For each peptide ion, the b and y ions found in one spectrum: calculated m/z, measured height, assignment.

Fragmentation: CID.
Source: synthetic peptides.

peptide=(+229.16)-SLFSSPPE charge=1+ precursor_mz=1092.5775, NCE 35
317.20 4 b1
342.17 5 y3
429.20 1 y4
430.29 16 b2
577.35 28 b3
664.39 39 b4
751.42 100 b5
776.38 1 y7
848.47 2 b6

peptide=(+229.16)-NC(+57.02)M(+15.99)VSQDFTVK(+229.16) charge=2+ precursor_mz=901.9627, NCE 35
344.21 7 b1
376.28 41 y1
475.34 14 y2
504.24 10 b2
576.39 14 y3
651.28 9 b3
723.46 100 y4
730.36 1 y10++
750.35 11 b4
837.38 9 b5
838.49 22 y5
965.44 6 b6
966.55 9 y6
1053.58 32 y7
1080.47 48 b7
1152.65 11 y8
1227.53 7 b8
1299.68 3 y9
1328.58 7 b9
1427.65 12 b10
1459.71 3 y10

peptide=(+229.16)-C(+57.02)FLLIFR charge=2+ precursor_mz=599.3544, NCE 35
175.12 11 y1
322.19 8 y2
390.20 23 b1
435.27 10 y3
537.27 18 b2
548.36 18 y4
650.35 44 b3
661.44 16 y5
763.44 95 b4
808.51 34 y6
876.52 100 b5
1023.59 37 b6

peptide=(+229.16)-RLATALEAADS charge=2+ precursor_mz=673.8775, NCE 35
371.74 1 b5++
428.28 3 b6++
492.81 19 b7++
528.32 18 b8++
563.84 21 b9++
570.39 1 b3
621.36 100 b10++
742.48 1 b5
855.56 3 b6
984.60 4 b7
1055.64 1 b8
1126.68 1 b9

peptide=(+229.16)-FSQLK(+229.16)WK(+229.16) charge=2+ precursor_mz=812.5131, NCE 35
376.28 51 y1
377.24 38 b1
464.27 21 b2
516.85 15 y4++
531.84 38 b5++
562.36 100 y2
580.88 13 y5++
592.33 62 b3
624.40 46 y6++
624.88 50 b6++
705.41 43 b4
919.61 93 y3
1032.70 52 y4
1062.67 96 b5
1160.76 23 y5
1247.79 74 y6
1248.75 68 b6

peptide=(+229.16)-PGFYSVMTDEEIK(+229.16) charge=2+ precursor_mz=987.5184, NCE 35
376.28 38 y1
384.24 11 b2
489.36 33 y2
531.31 33 b3
618.40 23 y3
640.83 2 y9++
694.38 32 b4
722.37 1 y10++
747.45 95 y4
781.41 40 b5
824.41 2 y12++
862.47 33 y5
880.48 41 b6
963.52 30 y6
1011.52 20 b7
1094.56 50 y7
1112.56 12 b8
1193.63 20 y8
1227.59 100 b9
1280.66 45 y9
1356.63 22 b10
1443.72 27 y10
1485.68 39 b11
1590.79 6 y11
1598.76 26 b12
1647.81 5 y12